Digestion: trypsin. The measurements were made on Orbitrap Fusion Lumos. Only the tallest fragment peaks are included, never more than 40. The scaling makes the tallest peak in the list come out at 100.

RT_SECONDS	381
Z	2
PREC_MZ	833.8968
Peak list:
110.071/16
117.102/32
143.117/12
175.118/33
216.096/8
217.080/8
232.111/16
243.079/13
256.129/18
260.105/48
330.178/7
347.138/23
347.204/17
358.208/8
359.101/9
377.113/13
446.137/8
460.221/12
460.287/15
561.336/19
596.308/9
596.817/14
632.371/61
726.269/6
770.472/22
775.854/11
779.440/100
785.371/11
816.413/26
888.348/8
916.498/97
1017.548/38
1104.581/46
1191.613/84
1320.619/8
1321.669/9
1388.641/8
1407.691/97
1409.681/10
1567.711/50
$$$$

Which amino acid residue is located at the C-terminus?
Residue: arginine (R).

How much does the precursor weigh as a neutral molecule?
The m/z less the proton mass (1.00728), all multiplied by 2, is 1665.779 Da.

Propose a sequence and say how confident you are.
VC[+57.0215]SESSTHFATLTAR
Estimated confidence: 0.99

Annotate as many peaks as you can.
110.071 is immonium H, 175.118 is y1, 217.080 is int SE, 232.111 is a2, 260.105 is b2, 330.178 is y3-NH3, 347.138 is b3, 347.204 is y3, 359.101 is int C[+57.0215]SE-H2O, 377.113 is int C[+57.0215]SE, 460.287 is y4, 561.336 is y5, 596.308 is y11++, 632.371 is y6, 775.854 is y14-NH3++, 779.440 is y7, 888.348 is b8, 916.498 is y8, 1017.548 is y9, 1104.581 is y10, 1191.613 is y11, 1407.691 is y13, 1567.711 is y14